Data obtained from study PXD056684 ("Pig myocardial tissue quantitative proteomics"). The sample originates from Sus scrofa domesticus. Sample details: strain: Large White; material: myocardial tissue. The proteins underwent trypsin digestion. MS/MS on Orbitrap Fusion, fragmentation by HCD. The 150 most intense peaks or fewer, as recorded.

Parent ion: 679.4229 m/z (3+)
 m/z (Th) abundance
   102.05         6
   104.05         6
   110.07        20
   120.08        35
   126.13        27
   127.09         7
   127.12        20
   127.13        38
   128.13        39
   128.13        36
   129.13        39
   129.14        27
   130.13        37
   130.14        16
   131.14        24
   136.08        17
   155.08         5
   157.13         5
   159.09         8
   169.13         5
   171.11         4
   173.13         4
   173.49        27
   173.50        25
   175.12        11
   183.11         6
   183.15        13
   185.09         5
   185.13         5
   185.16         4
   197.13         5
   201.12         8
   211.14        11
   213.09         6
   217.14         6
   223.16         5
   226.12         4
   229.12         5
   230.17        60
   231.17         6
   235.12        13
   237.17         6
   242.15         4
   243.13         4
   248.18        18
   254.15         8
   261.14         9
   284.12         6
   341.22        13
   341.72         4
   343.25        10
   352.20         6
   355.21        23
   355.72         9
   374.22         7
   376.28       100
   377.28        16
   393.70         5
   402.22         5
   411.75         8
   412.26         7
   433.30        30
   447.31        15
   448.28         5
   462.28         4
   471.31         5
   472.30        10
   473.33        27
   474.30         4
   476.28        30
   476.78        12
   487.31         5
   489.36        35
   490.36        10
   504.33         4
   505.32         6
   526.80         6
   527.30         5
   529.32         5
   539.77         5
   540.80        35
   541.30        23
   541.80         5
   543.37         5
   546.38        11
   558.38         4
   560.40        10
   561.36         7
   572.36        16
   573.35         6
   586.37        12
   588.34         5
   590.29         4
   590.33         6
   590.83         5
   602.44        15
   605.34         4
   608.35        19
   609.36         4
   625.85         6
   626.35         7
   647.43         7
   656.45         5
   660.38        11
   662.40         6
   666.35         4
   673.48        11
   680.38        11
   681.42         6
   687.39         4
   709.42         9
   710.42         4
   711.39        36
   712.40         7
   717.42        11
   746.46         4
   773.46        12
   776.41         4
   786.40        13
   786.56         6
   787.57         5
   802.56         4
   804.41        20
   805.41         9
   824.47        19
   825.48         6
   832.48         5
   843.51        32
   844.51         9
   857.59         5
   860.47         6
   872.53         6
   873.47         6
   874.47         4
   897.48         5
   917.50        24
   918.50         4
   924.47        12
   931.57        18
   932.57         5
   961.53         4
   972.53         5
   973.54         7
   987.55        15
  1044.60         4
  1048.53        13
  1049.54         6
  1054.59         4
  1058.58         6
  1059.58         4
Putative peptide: (tmt)-ALTGHLEEVALALLK(tmt)
Est. probability: 0.98
Formula: C88[13C]8H164N20[15N]2O25
Calculated mass: 2035.2447 Da
Precursor error: +1.1 ppm
Backbone bonds with an ion: 11 of 14
Measured neutral mass: 2035.247 Da
Stretches of unproven order: A1-G4
Ions assigned:
- imm E, 102.05
- imm H, 110.07
- reporter ion, 126.13
- reporter ion, 127.12
- reporter ion, 127.13
- reporter ion, 128.13
- reporter ion, 128.13
- reporter ion, 129.13
- reporter ion, 129.14
- reporter ion, 130.13
- reporter ion, 130.14
- reporter ion, 131.14
- cleaved tag, 230.17
- cleaved tag iso1, 231.17
- b5²⁺, 355.21
- b5²⁺ iso1, 355.72
- y1, 376.28
- y1 iso1, 377.28
- b6²⁺, 411.75
- b6²⁺ iso1, 412.26
- b7²⁺, 476.28
- b7²⁺ iso1, 476.78
- y2, 489.36
- y2 iso1, 490.36
- b8²⁺, 540.80
- b8²⁺ iso1, 541.30
- b8²⁺ iso2, 541.80
- b4, 572.36
- b9²⁺, 590.33
- b9²⁺ iso1, 590.83
- y3, 602.44
- b10²⁺, 625.85
- b10²⁺ iso1, 626.35
- y4-NH3, 656.45
- y4, 673.48
- a5, 681.42
- b5, 709.42
- b5 iso1, 710.42
- y5, 786.56
- y5 iso1, 787.57
- y6, 857.59